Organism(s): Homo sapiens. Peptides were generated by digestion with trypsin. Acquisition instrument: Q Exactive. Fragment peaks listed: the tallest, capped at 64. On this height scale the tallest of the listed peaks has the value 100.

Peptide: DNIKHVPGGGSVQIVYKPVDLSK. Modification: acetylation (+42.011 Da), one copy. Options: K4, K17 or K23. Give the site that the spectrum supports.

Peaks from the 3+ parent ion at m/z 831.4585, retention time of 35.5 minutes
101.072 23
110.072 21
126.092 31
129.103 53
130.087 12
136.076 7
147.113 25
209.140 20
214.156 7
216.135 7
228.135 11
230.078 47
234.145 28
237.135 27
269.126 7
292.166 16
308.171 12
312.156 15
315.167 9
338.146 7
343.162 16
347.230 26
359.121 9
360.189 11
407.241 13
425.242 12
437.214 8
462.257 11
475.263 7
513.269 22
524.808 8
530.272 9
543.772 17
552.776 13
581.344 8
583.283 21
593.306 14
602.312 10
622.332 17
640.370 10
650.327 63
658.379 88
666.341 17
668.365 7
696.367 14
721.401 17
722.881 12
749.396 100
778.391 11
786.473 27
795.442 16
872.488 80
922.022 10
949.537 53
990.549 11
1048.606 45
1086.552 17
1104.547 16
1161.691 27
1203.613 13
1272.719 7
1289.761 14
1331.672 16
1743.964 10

A modification at K4 accounts for b5 at 650.327, b6 at 749.396 and y17++ at 872.488, whereas one at K17 does not. Take y6 at 658.379, b6 at 749.396 and y17++ at 872.488: this evidence fits K4 and not K23. The peptide is DNIK(+42.01)HVPGGGSVQIVYKPVDLSK, with the modification on K4.

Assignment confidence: 90%
Fragment annotation: immonium Q 101.07 | immonium H 110.07 | immonium K(ac)-NH3 126.09 | y1-H2O 129.10 | y1-NH3 130.09 | immonium Y 136.08 | y1 147.11 | internal HV-CO 209.14 | y2-H2O 216.14 | internal NI 228.14 | b2 230.08 | y2 234.15 | internal HV 237.14 | internal PGGG 269.13 | internal YK 292.17 | internal K(+42.01)H 308.17 | internal PVD 312.16 | a3 315.17 | b3 343.16 | y3 347.23 | internal K(+42.01)HV 407.24 | internal PVDL 425.24 | y4 462.26 | b4 513.27 | y9++ 524.81 | b11-H2O++ 543.77 | b11++ 552.78 | y10++ 581.34 | b12-H2O++ 593.31 | b12++ 602.31 | a5 622.33 | y6-H2O 640.37 | b5 650.33 | y6 658.38 | b13++ 666.34 | a6 721.40 | b14++ 722.88 | b6 749.40 | y7 786.47 | y17++ 872.49 | y18++ 922.02 | y8 949.54 | y19++ 990.55 | y9 1048.61 | b11 1104.55 | y10 1161.69 | b12 1203.61 | y11-NH3 1272.72 | b13 1331.67 | y17 1743.96